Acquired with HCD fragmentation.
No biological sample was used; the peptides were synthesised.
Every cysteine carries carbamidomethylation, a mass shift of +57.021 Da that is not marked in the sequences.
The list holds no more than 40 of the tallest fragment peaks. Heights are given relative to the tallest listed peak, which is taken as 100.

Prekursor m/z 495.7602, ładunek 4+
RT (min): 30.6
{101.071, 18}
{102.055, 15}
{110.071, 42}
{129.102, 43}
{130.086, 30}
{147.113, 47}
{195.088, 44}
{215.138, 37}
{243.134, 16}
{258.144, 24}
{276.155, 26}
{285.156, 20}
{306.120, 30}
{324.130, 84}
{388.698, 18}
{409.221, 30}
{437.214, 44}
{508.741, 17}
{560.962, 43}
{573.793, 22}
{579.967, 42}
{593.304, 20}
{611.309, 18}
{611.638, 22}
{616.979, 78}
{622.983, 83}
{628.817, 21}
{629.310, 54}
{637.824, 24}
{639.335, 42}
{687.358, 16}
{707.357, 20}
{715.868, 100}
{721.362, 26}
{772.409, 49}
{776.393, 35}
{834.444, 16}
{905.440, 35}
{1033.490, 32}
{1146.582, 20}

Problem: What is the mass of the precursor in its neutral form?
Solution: 1979.012 Da [(m/z − 1.00728) × 4].

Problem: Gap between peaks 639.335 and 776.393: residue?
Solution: A residue mass of 137.059, that of histidine (H), matches the observed gap of 137.058.

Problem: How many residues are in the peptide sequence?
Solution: 17 amino acid residues.

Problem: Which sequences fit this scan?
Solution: IEGHIGVQLQEHSYLEK [99%]

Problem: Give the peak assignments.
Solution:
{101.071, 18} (immonium Q)
{102.055, 15} (immonium E)
{110.071, 42} (immonium H)
{129.102, 43} (y(1)-H2O+)
{130.086, 30} (y(1)-NH3+)
{147.113, 47} (y(1)+)
{195.088, 44} (GH internal)
{215.138, 37} (a(2)+)
{243.134, 16} (b(2)+)
{258.144, 24} (y(2)-H2O+)
{276.155, 26} (y(2)+)
{285.156, 20} (GVQ internal)
{306.120, 30} (EGH-H2O internal)
{324.130, 84} (EGH internal)
{388.698, 18} (y(6)++)
{409.221, 30} (a(4)+)
{437.214, 44} (b(4)+)
{508.741, 17} (y(8)-NH3++)
{560.962, 43} (y(14)+++)
{573.793, 22} (y(9)++)
{579.967, 42} (y(15)+++)
{593.304, 20} (n/a)
{611.309, 18} (n/a)
{611.638, 22} (n/a)
{616.979, 78} (n/a)
{622.983, 83} (y(16)+++)
{628.817, 21} (y(10)-H2O++)
{629.310, 54} (y(10)-NH3++)
{637.824, 24} (y(10)++)
{639.335, 42} (y(5)+)
{687.358, 16} (y(11)++)
{707.357, 20} (y(12)-NH3++)
{715.868, 100} (y(12)++)
{721.362, 26} (n/a)
{772.409, 49} (y(13)++)
{776.393, 35} (y(6)+)
{834.444, 16} (b(8)+)
{905.440, 35} (y(7)+)
{1033.490, 32} (y(8)+)
{1146.582, 20} (y(9)+)

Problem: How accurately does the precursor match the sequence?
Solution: The calculated m/z comes out at 495.7601, for an error of +0.2 ppm.